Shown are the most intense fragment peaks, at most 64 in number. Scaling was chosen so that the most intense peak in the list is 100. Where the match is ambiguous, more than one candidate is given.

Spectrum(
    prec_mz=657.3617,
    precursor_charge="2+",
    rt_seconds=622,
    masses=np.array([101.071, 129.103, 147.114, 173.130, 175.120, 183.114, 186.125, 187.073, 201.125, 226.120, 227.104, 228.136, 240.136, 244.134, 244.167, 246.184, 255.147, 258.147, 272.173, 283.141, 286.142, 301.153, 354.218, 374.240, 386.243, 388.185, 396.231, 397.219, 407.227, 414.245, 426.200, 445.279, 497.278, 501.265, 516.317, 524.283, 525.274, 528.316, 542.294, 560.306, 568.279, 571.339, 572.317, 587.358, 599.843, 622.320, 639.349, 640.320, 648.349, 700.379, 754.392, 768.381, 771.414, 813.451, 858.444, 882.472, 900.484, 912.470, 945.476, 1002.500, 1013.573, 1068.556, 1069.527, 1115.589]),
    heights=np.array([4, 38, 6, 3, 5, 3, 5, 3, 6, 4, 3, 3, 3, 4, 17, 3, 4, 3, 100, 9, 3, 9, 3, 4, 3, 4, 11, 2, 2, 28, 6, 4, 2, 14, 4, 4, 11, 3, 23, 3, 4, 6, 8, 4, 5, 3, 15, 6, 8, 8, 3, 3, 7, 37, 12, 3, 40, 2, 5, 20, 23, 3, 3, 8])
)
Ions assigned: y(1) (147.114); y(2) (246.184); y(3) (374.240); y(4) (445.279); y(5) (516.317); y(6) (587.358); y(8) (813.451); y(8)^2 (407.227); y(9) (900.484); y(10) (1013.573); y(11)^2 (571.339); y(12)^2 (599.843); b(3) (301.153); b(5) (501.265); b(11) (1068.556); y(1)-H2O (129.103); y(9)-H2O (882.472); b(3)-H2O (283.141); b(4)-H2O (396.231); p-H2O^2 (648.349); int. GKLS (386.243); int. PEAAAQ (568.279); imm(Q) (101.071)
Rank 1: DGKLSPEAAAQVK
Reliability: near certain
Explained intensity: 40%; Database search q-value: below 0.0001; From protein: Uncharacterized protein (DEACI_2487, A0A8S0Y3J8); Protein positions: 231-243; Organism: Acididesulfobacillus acetoxydans; Stretches of unproven order: P6-E7
Likely co-fragmented peptide: VTLGSSAQGTPAAR, 2+, precursor 658.36. Ions: y(1) (175.120); b(2) (201.125); y(4) (414.245); y(6) (572.317); y(7) (700.379); y(8) (771.414); y(9) (858.444); y(10) (945.476); y(11) (1002.500); y(12) (1115.589)

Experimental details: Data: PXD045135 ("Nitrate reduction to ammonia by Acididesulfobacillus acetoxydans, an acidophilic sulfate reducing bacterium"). Sample organism: Acididesulfobacillus acetoxydans. Experimental condition: strain: DSM 29876; material: cells; medium: anoxic basal medium with glycerol and yeast extract; time: mid-exponential phase; treatment: nitrate as electron acceptor (20 mM nitrate). Protease for the digest: trypsin. MS2 spectra: HCD, acquired on Orbitrap Exploris 480.